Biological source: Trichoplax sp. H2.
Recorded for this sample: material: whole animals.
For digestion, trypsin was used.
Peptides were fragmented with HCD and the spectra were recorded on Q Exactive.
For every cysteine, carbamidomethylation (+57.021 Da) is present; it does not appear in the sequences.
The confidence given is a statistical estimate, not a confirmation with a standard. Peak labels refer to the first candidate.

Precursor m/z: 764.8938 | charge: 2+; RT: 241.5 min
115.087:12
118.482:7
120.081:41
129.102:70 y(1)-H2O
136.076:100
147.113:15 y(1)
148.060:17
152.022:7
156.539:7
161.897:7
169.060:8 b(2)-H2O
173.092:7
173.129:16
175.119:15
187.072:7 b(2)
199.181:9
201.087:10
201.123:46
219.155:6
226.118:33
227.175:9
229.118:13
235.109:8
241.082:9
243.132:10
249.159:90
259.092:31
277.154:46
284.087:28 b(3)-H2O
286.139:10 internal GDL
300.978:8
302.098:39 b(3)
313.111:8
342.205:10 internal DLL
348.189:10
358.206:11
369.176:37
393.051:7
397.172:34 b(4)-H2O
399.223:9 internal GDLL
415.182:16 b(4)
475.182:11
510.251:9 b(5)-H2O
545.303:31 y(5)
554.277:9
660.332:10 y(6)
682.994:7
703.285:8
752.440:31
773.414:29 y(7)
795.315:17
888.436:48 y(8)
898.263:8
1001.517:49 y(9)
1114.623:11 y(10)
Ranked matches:
1) EGDLLLDIDGQNVK | 0.99
Precursor error: -3.3 ppm
Intensity explained: 37%
Backbone bonds with an ion: 9 of 13
Source protein: Uncharacterized protein (TRIADDRAFT_24598, B3RUE9)
Precursor neutral mass: 1527.773 Da